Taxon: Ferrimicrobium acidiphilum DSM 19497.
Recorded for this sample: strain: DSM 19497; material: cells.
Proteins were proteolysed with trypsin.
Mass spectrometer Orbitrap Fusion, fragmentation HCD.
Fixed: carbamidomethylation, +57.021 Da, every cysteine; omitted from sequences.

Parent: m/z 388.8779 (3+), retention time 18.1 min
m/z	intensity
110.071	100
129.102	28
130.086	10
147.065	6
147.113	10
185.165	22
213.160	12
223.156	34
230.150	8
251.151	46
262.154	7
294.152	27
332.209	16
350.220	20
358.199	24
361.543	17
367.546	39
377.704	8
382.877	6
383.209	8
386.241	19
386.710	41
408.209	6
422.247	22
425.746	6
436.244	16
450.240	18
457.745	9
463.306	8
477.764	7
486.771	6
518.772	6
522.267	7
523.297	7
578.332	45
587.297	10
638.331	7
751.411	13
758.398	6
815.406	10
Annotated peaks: 147.113 is y1, 294.152 is y2, 450.240 is y4, 587.297 is y5, 815.406 is y7, 408.209 is y7 2+, 457.745 is y8 2+, 251.151 is b2, 350.220 is b3, 463.306 is b4, 578.332 is b5, 358.199 is b6 2+, 386.710 is b7 2+, 436.244 is b8 2+, 129.102 is y1-H2O, 130.086 is y1-NH3, 230.150 is y2-CH4SO, 386.241 is y4-CH4SO, 523.297 is y5-CH4SO, 638.331 is y6-CH4SO, 751.411 is y7-CH4SO, 425.746 is y8-CH4SO 2+, 332.209 is b3-H2O, 377.704 is b7-H2O 2+, 223.156 is a2, 367.546 is prec-CH4SO 3+, 382.877 is prec-H2O 3+, 185.165 is int. LV-CO, 213.160 is int. LV, 110.071 is Imm-H, 383.209 is prec-H2O 3+ iso1
Assignment: HLVLDHGVM[Oxidation]K
Reliability: very high
Mods: oxidation on M9 | Formula: C51H85N15O14S | Mass error: -0.2 ppm | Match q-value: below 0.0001 | Source protein: Membrane protein insertase YidC (yidC, A0A0D8FU09) | Residues: 144-153 | Species: Ferrimicrobium acidiphilum | Precursor neutral mass: 1163.612 Da | Order not shown by the fragments: H1-L2